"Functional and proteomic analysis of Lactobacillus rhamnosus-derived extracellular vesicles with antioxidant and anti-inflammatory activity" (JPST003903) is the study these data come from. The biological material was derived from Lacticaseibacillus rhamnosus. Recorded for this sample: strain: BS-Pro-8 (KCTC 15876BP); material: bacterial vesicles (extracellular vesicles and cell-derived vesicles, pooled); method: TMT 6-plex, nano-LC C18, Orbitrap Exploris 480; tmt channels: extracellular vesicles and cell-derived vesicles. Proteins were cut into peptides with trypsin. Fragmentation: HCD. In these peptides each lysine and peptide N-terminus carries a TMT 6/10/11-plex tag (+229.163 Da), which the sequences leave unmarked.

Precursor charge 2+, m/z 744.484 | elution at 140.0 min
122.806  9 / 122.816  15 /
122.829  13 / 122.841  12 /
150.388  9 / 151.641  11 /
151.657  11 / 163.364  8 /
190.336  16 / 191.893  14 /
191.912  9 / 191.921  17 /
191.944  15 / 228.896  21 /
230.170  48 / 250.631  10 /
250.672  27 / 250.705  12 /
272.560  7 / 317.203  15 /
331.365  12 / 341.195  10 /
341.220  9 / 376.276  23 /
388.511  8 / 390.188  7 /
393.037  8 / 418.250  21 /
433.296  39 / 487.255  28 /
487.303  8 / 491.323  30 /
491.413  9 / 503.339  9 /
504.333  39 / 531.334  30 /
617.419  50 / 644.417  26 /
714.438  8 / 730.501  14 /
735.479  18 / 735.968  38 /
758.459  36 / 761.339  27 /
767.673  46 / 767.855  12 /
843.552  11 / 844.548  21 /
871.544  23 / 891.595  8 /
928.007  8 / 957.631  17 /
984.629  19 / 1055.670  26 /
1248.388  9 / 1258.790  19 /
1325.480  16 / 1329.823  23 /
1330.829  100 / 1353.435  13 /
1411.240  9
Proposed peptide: STLLNIIAGK (confidence 0.99)
Molecular formula: C62[13C]8H124N14[15N]2O18
Theoretical neutral mass: 1486.9489 Da
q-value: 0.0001
Peak identities: intact tag 230.170, b1 317.203, int LLN 341.220, y1 376.276, b2 418.250, y2 433.296, y3-NH3 487.303, a3 503.339, y3 504.333, b3 531.334, y4 617.419, b4 644.417, y5 730.501, p-H2O^2 735.479, p-NH3^2 735.968, b5 758.459, a6 843.552, y6 844.548, b6 871.544, y7 957.631, b7 984.629, b8 1055.670